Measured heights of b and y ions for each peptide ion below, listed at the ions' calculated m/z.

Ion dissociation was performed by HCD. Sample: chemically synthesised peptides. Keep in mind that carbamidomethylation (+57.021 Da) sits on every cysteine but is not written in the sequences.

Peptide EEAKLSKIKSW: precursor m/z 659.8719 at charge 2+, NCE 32
205.097 100 y1
259.092 43 b2
292.129 96 y2
330.130 21 b3
420.224 89 y3
495.311 23 y8²⁺
530.829 60 y9²⁺
557.827 16 b10²⁺
571.309 33 b5
658.341 26 b6
661.403 22 y5
748.435 79 y6
861.519 75 y7
899.520 47 b8
989.614 21 y8
1060.651 16 y9

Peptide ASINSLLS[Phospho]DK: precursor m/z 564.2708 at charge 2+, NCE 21
147.113 4 y1
159.076 21 b2
262.140 5 y2
272.160 8 b3
386.203 18 b4
429.138 41 y3
473.235 7 b5
485.236 64 y8²⁺
528.752 20 y9²⁺
542.222 24 y4
586.320 7 b6
655.306 14 y5
699.404 12 b7
742.338 47 y6
856.381 100 y7
969.465 33 y8
1056.497 6 y9

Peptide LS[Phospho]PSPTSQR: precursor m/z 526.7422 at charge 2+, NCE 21
175.119 8 y1
281.090 64 b2
294.659 7 y5²⁺
303.178 2 y2
386.701 87 y7²⁺
390.210 4 y3
465.174 7 b4
470.200 18 y8²⁺
491.257 3 y4
588.310 53 y5
675.342 16 y6
772.395 100 y7
878.366 3 b8
939.393 6 y8

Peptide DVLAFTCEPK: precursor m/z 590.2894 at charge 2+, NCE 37
147.113 7 y1
215.103 100 b2
244.166 83 y2
328.187 31 b3
373.208 7 y3
399.224 6 b4
533.239 24 y4
634.286 39 y5
781.355 63 y6
852.392 57 y7
965.476 24 y8

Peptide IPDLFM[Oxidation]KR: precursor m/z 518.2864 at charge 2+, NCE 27
175.119 7 y1
211.144 3 b2
326.171 4 b3
355.705 2 y5²⁺
413.218 4 y6²⁺
439.255 1 b4
450.249 2 y3
461.744 100 y7²⁺
597.318 5 y4
710.402 5 y5
825.429 13 y6
922.482 13 y7

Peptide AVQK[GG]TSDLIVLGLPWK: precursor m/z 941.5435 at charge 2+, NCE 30
147.113 3 y1
171.113 9 b2
299.171 16 b3
333.192 8 y2
430.245 100 y3
541.309 15 b4
543.329 10 y4
585.330 3 b10²⁺
600.350 35 y5
642.357 8 b5
713.434 27 y6
729.389 3 b6
792.461 13 y13²⁺
812.503 29 y7
844.416 3 b7
856.491 17 y14²⁺
906.025 4 y15²⁺
925.587 16 y8
957.500 8 b8
1038.671 11 y9
1070.584 8 b9
1153.698 12 y10
1169.652 7 b10
1240.730 35 y11
1282.737 6 b11
1339.758 5 b12
1341.778 46 y12
1452.842 8 b13
1583.916 15 y13

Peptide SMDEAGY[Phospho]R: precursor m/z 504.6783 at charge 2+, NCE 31
175.119 13 y1
219.080 18 b2
334.107 12 b3
418.149 2 y2
475.170 33 y3
546.207 43 y4
675.250 23 y5
790.277 100 y6

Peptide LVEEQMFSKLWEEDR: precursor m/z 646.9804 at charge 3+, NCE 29
175.119 8 y1
213.160 24 b2
290.146 4 y2
342.202 1 b3
419.188 2 y3
488.248 2 y7²⁺
531.764 5 y8²⁺
548.231 10 y4
605.299 9 y9²⁺
670.819 10 y10²⁺
734.310 17 y5
734.848 10 y11²⁺
799.369 20 y12²⁺
847.394 12 y6
863.891 100 y13²⁺
913.425 19 y14²⁺
975.489 5 y7
1062.521 12 y8
1209.590 9 y9
1340.630 4 y10

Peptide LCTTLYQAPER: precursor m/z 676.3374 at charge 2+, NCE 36
175.119 24 y1
274.122 37 b2
304.162 2 y2
375.170 4 b3
382.190 1 y6²⁺
401.214 33 y3
472.251 40 y4
476.217 3 b4
589.301 2 b5
600.310 42 y5
763.373 100 y6
876.457 43 y7
977.505 52 y8
1078.553 91 y9
1238.583 7 y10

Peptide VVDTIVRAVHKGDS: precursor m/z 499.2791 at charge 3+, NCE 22
199.144 19 b2
314.171 2 b3
484.767 4 y9²⁺
541.309 2 y10²⁺
543.252 1 y5
591.833 8 y11²⁺
649.347 100 y12²⁺
698.881 17 y13²⁺

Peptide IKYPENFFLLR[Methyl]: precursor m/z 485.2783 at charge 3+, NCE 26
189.135 11 y1
208.155 3 y3²⁺
242.186 9 b2
281.689 8 y4²⁺
302.219 35 y2
316.176 3 b5²⁺
355.223 5 y5²⁺
373.198 5 b6²⁺
405.250 6 b3
415.303 100 y3
446.732 6 b7²⁺
525.293 17 y8²⁺
562.371 97 y4
606.824 29 y9²⁺
631.345 7 b5
670.872 26 y10²⁺
709.440 25 y5
745.388 16 b6
823.482 9 y6
892.456 15 b7
952.525 4 y7
1039.525 3 b8
1049.578 7 y8

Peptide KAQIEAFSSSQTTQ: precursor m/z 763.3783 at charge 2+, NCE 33
147.076 100 y1
200.139 5 b2
248.124 76 y2
328.198 13 b3
349.172 11 y3
394.719 3 b7²⁺
438.235 4 b8²⁺
441.282 17 b4
477.230 3 y4
481.751 2 b9²⁺
564.262 3 y5
570.325 18 b5
589.296 4 b11²⁺
639.820 7 b12²⁺
641.362 25 b6
690.344 2 b13²⁺
738.326 2 y7
788.430 26 b7
875.462 15 b8
885.395 3 y8
962.494 12 b9
1049.526 11 b10
1177.585 12 b11
1278.632 6 b12
1379.680 2 b13